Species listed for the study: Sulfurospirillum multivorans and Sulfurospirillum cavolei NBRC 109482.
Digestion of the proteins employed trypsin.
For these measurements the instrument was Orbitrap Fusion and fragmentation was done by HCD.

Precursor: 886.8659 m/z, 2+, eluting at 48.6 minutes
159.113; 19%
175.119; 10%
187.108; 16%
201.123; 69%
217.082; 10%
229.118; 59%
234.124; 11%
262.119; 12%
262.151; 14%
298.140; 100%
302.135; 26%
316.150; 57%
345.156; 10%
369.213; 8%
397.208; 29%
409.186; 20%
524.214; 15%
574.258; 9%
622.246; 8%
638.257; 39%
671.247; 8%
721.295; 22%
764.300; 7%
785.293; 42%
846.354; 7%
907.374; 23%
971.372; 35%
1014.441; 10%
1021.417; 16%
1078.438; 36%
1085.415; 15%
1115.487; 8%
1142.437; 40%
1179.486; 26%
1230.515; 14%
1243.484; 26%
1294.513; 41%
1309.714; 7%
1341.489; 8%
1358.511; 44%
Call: DLSVDTGNWM(+15.99)NDM(+15.99)SR
Confidence: 0.99
Mods: oxidation on M10 and oxidation on M13
Formula: C70H109N21O29S2
Share of listed intensity explained: 91%
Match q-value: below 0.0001
Organism: Sulfurospirillum multivorans
Stretches of unproven order: D1-L2
Fragment assignments: b3-H2O at 298.140, a2 at 201.123, b2 at 229.118, b3 at 316.150, y11 at 1358.511, y6 at 785.293, y11-CH4SO at 1294.513, y9 at 1142.437, y5 at 638.257, y9-CH4SO at 1078.438, y7 at 971.372, b4-H2O at 397.208, y10-CH4SO at 1179.486, y10 at 1243.484, int. SVD at 302.135, y7-CH4SO at 907.374, y6-CH4SO at 721.295, y3 at 409.186, int. SV-CO at 159.113, y8-CH4SO at 1021.417, int. SV at 187.108, y8 at 1085.415, y4 at 524.214, y2 at 262.151, y1 at 175.119, int. DT at 217.082, y5-CH4SO at 574.258, y10²⁺ at 622.246, y11-NH3²⁺ at 671.247, y11-NH3 at 1341.489, y13-NH3²⁺ at 764.300